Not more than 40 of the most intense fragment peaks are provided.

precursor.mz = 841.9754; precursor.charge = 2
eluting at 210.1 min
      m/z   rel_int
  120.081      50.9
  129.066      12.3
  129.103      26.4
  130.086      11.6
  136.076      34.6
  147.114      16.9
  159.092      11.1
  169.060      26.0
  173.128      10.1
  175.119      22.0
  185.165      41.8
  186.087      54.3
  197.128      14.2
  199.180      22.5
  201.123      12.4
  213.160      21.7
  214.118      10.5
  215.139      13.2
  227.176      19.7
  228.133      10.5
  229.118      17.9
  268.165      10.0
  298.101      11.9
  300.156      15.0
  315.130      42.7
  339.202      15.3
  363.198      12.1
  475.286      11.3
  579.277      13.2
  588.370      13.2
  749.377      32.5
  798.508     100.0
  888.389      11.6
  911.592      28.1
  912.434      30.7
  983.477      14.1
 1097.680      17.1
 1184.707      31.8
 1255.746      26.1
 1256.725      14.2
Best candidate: GQELASWIPILGSLAK
Certainty: firm
Formula: C78H127N19O22
Precursor mass error: -2.4 ppm
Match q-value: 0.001
From protein: Perilipin 1 (PLIN1, A0A674GZD5)
Protein positions: 301-316
Observed mass: 1681.936 Da
Fragment matches: 147.114 = y1 +K; 475.286 = y5; 588.370 = y6 +L; 798.508 = y8 +PI; 911.592 = y9 +I; 1097.680 = y10 +W; 1184.707 = y11 +S; 1255.746 = y12 +A; 186.087 = b2 +GQ; 315.130 = b3 +E; 129.103 = y1-H2O; 130.086 = y1-NH3; 201.123 = y2-NH3; 169.060 = b2-NH3; 298.101 = b3-NH3; 199.180 = internal IL-CO; 227.176 = internal IL; 159.092 = imm W

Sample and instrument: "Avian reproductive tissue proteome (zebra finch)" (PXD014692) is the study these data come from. This one is from Taeniopygia guttata. Recorded for this sample: run type: fraction series; extract: RIPA buffer protein extract, SDS-PAGE in-gel tryptic digest. Enzymatic digestion was performed using trypsin. Instrument: Q Exactive; fragmentation: HCD.